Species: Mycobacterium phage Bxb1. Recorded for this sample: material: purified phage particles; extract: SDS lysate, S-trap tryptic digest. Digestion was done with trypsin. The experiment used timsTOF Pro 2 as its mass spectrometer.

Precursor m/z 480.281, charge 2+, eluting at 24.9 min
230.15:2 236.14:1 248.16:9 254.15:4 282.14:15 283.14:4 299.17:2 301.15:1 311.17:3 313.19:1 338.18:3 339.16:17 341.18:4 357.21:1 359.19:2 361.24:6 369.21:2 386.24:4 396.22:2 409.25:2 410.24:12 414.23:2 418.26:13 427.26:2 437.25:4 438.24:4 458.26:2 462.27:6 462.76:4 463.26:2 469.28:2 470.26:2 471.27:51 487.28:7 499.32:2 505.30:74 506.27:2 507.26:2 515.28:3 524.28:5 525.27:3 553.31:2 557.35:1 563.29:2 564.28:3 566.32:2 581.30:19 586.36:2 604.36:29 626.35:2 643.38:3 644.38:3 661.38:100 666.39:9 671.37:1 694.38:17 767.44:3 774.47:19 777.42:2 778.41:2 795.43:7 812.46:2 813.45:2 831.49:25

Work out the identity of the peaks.
230.15 y2-H2O, 248.16 y2, 282.14 b3-NH3, 299.17 b3, 301.15 GVSG internal, 338.18 b4-H2O, 339.16 b4-NH3, 361.24 y3, 418.26 y4, 437.25 b5-H2O, 438.24 b5-NH3, 471.27 precursor-H2O 2+, 487.28 y5-H2O, 505.30 y5, 524.28 b6-H2O, 525.27 b6-NH3, 581.30 b7-H2O, 586.36 y6-H2O, 604.36 y6, 643.38 y7-H2O, 661.38 y7, 694.38 b8-H2O, 774.47 y8, 795.43 b9-H2O, 813.45 b9, 831.49 y9

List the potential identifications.
  QGLGVSGLTK - almost certain

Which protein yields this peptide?
Major capsid protein (14, Q9B0A7), residues 158 to 167.